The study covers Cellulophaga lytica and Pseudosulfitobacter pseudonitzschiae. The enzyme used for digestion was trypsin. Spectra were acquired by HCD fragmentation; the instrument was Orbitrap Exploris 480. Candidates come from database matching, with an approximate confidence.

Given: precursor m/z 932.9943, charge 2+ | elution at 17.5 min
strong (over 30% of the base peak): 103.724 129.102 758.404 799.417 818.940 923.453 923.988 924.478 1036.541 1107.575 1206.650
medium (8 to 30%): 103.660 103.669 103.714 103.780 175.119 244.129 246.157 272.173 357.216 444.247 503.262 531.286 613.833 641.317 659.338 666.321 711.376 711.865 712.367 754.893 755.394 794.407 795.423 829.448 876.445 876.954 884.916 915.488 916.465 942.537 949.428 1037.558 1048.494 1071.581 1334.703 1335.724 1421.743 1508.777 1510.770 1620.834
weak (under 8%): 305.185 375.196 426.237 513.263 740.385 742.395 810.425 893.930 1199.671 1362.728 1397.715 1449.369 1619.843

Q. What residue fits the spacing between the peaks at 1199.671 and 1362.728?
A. The spacing comes out at 163.057. That corresponds to tyrosine (Y), residue mass 163.063.

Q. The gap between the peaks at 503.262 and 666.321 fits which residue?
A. The peaks are 163.059 apart, matching tyrosine (Y) with residue mass 163.063.

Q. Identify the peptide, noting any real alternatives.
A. LDKSSQVALEKYQEAR (0.99)

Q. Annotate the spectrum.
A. 1107.575 y9, 924.478 precursor-17^2, 818.940 y14^2, 1036.541 y8, 923.453 y7, 1206.650 y10, 923.988 precursor-18^2, 758.404 b7, 794.407 y6, 1421.743 y12, 755.394 y13^2+i, 246.157 y2, 754.893 y13^2, 666.321 y5, 1508.777 y13, 444.247 b4, 876.954 y15^2+i, 1334.703 y11, 829.448 b8, 659.338 b6, 942.537 b9, 175.119 y1, 711.376 y12^2, 1071.581 b10, 503.262 y4, 876.445 y15^2, 1620.834 b14+i, 641.317 b6-18, 244.129 int DK, 357.216 b3, 531.286 b5, 1619.843 b14, 810.425 b14^2, 375.196 y3, 1199.671 b11, 740.385 b7-18, 1362.728 b12, 426.237 b4-18, 513.263 b5-18

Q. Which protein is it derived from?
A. histidine kinase (Celly_2692, F0RAE6, Cellulophaga lytica), residues 231 to 246.

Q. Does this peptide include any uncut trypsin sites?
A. The peptide has 2, after K3 and K11.

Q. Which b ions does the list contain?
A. b3, b4, b5, b6, b7, b8, b9, b10, b11, b12 and b14.

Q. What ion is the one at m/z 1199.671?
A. The peak at m/z 1199.671 is assigned to b11, which represents the first 11 residues (LDKSSQVALEK), charge 1+.